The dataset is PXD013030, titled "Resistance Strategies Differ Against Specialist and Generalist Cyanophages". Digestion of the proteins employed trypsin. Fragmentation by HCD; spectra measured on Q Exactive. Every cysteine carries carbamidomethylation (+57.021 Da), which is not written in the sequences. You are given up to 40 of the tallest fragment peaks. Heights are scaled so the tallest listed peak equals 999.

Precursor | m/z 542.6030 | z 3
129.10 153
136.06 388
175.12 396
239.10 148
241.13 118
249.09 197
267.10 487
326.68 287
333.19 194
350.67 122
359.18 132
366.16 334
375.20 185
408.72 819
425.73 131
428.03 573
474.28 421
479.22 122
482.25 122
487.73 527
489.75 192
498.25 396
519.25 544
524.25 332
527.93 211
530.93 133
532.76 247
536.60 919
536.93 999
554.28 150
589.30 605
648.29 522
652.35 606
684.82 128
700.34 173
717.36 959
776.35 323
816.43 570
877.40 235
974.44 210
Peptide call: TRHEKPTQEGETGR
Match confidence: confident, 99%
Could also be: none close
Monoisotopic mass: 1624.7917 Da
Cleavages seen: 9 of 13
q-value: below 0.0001
Ion assignments: 175.12 y1, 333.19 y3, 519.25 y5, 648.29 y6, 776.35 y7, 877.40 y8, 974.44 y9, 487.73 y9^2+, 684.82 y12^2+, 524.25 b4, 652.35 b5, 326.68 b5^2+, 375.20 b6^2+, 425.73 b7^2+, 489.75 b8^2+, 554.28 b9^2+, 479.22 y9-17^2+, 241.13 b2-17, 536.60 precursor-18^3+, 536.93 precursor-17^3+